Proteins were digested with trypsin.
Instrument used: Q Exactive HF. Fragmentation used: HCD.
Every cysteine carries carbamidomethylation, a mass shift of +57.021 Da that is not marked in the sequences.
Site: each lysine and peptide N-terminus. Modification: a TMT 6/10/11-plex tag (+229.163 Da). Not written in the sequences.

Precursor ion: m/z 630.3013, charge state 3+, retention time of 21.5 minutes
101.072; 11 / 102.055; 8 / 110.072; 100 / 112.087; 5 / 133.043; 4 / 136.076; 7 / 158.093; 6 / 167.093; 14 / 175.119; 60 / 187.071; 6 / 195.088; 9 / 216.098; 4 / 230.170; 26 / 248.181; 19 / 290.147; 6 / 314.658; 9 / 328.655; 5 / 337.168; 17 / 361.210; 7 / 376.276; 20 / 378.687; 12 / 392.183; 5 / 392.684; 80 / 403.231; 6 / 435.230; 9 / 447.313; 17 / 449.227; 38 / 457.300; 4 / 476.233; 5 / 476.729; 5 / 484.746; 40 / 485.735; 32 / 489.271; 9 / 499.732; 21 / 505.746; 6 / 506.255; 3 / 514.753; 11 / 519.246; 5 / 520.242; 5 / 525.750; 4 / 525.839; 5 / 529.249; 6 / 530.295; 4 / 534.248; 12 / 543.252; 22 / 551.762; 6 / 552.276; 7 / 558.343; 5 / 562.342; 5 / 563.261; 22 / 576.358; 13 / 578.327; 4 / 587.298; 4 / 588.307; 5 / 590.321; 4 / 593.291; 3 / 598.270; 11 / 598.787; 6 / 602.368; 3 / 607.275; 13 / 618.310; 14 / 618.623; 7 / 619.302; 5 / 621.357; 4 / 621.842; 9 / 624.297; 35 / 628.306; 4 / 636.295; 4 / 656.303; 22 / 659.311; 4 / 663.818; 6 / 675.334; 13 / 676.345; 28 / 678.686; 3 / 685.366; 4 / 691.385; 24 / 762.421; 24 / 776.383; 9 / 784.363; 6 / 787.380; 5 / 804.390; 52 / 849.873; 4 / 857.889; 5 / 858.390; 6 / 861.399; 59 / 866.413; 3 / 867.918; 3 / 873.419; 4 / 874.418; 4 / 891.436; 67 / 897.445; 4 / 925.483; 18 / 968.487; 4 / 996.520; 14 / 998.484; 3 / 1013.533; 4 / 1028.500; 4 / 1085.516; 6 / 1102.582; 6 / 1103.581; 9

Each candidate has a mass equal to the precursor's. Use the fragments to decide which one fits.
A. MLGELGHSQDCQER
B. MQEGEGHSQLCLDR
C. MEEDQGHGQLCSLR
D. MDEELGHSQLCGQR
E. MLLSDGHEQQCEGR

B

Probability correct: 0.99
Annotated peaks: 110.07 [Imm-H], 891.44 [y7], 175.12 [y1], 861.40 [b6], 624.30 [p-H2O 3+], 676.35 [y5], 230.17 [whole tag], 543.25 [b8 2+], 563.26 [y4], 499.73 [b7 2+], 618.31 [b3], 167.09 [int GH-CO], 675.33 [b4], 607.28 [b9 2+], 534.25 [b8-H2O 2+], 514.75 [y8 2+], 101.07 [Imm-Q], 598.27 [b9-H2O 2+], 195.09 [int GH], 489.27 [b2], 102.06 [Imm-E], 361.21 [b1], 158.09 [y1-NH3], 1085.52 [y9], 290.15 [y2], 663.82 [b10 2+], 403.23 [y3], 858.39 [b13 2+ isotope], 505.75 [y8-H2O 2+], 187.07 [int EG], 112.09 [Imm-R-NH3], 787.38 [y6-NH3], 857.89 [b13 2+], 1028.50 [y8], 874.42 [y7-NH3], 659.31 [y5-NH3], 133.04 [Imm-C(cam)], 636.30 [y11 2+], 873.42 [y7-H2O], 216.10 [int SQ], 590.32 [a3]